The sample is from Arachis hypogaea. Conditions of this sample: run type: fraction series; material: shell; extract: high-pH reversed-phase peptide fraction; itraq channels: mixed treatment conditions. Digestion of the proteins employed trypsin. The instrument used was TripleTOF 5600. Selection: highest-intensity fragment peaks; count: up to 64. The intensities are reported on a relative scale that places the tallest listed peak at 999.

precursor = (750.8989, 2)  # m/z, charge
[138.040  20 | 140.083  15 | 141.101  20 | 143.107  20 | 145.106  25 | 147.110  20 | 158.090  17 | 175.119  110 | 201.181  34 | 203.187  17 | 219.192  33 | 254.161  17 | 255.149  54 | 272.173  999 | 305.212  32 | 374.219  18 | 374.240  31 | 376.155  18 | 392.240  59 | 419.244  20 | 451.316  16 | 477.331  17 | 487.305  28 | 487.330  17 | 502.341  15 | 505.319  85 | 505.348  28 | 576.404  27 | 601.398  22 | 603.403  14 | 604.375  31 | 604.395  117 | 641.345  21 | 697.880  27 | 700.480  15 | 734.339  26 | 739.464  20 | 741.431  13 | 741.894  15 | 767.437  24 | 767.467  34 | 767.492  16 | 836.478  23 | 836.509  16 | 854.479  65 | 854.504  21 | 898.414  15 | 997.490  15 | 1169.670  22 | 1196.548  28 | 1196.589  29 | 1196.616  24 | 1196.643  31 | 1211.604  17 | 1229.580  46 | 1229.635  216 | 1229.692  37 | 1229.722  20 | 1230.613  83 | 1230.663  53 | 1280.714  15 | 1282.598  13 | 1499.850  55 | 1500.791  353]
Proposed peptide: [iTRAQ8plex]-SLVYSPYDPR - 99%
PTMs: an iTRAQ 8-plex tag on the N-terminus
Chemical formula: C62[13C]7H105N16[15N]O20
Theoretical neutral mass: 1499.7927 Da
Mass error: -6.3 ppm
Backbone bonds with an ion: 6 of 9
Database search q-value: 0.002
Neutral mass: 1499.783 Da
Residues whose order the peaks leave open: L2-V3, P6-D8
Annotated peaks: 158.090 y1-NH3 | 175.119 y1 | 254.161 y2-H2O | 255.149 y2-NH3 | 272.173 y2 | 305.212 intact tag | 392.240 b1 | 477.331 a2 | 576.404 a3 | 604.395 b3 | 734.339 y6 | 739.464 a4 | 741.894 p-H2O(2+) | 767.467 b4 | 836.478 b5-H2O | 854.504 b5 | 1211.604 b8-H2O | 1229.635 b8